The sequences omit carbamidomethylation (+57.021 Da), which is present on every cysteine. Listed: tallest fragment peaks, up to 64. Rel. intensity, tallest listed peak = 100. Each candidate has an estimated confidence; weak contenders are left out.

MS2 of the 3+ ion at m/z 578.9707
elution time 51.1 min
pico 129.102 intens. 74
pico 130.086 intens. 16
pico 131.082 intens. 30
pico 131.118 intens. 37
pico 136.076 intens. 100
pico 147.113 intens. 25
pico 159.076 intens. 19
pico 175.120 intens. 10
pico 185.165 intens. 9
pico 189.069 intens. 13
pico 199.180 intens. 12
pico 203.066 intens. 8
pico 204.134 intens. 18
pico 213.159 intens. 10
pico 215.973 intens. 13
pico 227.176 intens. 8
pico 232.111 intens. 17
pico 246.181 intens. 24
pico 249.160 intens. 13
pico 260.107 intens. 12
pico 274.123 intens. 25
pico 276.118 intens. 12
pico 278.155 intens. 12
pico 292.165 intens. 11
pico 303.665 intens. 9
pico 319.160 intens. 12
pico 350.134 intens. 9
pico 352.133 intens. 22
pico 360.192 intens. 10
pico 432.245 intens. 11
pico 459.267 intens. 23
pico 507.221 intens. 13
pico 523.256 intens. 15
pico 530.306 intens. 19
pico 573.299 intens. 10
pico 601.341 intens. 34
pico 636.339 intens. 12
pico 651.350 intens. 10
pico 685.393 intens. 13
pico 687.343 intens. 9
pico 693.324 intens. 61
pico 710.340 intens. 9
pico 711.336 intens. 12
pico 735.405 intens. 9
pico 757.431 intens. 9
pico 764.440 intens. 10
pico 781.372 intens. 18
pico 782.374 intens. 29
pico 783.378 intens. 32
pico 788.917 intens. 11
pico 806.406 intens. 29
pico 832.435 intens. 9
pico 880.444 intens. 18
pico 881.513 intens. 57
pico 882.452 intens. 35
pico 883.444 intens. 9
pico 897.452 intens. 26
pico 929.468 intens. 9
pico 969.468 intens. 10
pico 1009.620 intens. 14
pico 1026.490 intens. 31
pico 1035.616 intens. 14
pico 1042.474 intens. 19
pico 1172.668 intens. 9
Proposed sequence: ASDSTTYKPVYYIVK
Estimated confidence: confident, 99%
Mods: none
Chemical formula: C81H123N17O25
Intensity explained: 35%
Bond coverage: 7 of 14
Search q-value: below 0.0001
Protein match: Foldase protein PrsA (prsA, Q8CVC6)
Organism: Streptococcus mutans
Neutral mass: 1733.890 Da
Order not shown by the fragments: D3-T6, Y7-K8, P9-V10, Y11-I13
Interpreted peaks: 129.102 y1-H2O; 130.086 y1-NH3; 131.082 a2; 136.076 immonium Y; 147.113 y1; 159.076 b2; 246.181 y2; 360.192 int. PVY; 523.256 int. PVYY; 573.299 precursor-NH3+++; 636.339 int. PVYYI; 685.393 y5; 735.405 int. PVYYIV; 788.917 y13++; 832.435 y14++; 881.513 y7; 1172.668 y9
Looks chimeric with: MGYISVNDMK [z=2] - 189.069 b2; 278.155 y2; 352.133 b3; 507.221 y4; 693.324 y6; 806.406 y7; 969.468 y8; 1026.490 y9

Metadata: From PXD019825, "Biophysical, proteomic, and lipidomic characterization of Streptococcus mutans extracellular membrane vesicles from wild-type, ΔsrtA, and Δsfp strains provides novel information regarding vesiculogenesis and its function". The sample comes from Streptococcus mutans serotype C. Recorded for this sample: material: cytoplasmic membrane; medium: Terleckyj defined medium; genotype: wild type. Protein digestion was performed with trypsin. The instrument in this experiment was Q Exactive HF.